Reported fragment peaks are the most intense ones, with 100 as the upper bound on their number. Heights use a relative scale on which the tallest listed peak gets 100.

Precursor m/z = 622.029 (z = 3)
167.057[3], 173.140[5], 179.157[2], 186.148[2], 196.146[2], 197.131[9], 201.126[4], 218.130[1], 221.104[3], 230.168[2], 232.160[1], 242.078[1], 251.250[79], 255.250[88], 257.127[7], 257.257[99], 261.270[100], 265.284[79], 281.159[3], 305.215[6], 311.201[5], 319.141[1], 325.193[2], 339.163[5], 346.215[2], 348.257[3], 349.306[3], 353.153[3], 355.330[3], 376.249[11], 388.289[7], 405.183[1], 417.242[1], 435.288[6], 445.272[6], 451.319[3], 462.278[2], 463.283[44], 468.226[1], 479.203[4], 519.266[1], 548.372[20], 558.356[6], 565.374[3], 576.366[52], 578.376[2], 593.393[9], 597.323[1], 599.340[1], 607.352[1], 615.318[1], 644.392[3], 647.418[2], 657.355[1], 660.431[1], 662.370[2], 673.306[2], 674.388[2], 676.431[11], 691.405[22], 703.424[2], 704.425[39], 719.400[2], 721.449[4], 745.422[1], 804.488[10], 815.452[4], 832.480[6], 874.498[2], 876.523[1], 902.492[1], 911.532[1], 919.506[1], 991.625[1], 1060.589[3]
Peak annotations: y1 +K[+304.2071] = 451.319, y4 +GS[-18.0106]N = 691.405, y5 +L = 804.488, y6 +D = 919.506, b1 +[+304.2071]-A = 376.249, b2 +S = 463.283, b3 +L = 576.366, b4 +Q = 704.425, b5 +Q = 832.480, b7 +LD = 1060.589, y6-NH3 = 902.492, b2-H2O = 445.272, b3-H2O = 558.356, b5-NH3 = 815.452, a1 = 348.257, a2 = 435.288, a3 = 548.372, a4 = 676.431, intact tag = 305.215
Match: [+304.2071]-ASLQQLDLGS[-18.0106]NK[+304.2071] - 0.85
Modifications: a TMTpro tag on the N-terminus, dehydration on S10 and a TMTpro tag on K12; Calculated mass: 1863.0711 Da; Cleavages seen: 9 of 11; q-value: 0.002; Measured neutral mass: 1863.065 Da

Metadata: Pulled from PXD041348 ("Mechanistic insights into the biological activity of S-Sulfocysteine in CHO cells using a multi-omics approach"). Sample origin: Cricetulus griseus. Recorded for this sample: run type: fraction series; strain: CHO-K1 GS; material: cells; extract: tryptic peptides, high pH reversed-phase fraction; fraction: fraction 3. Proteins were proteolysed with trypsin. Instrument = timsTOF Pro.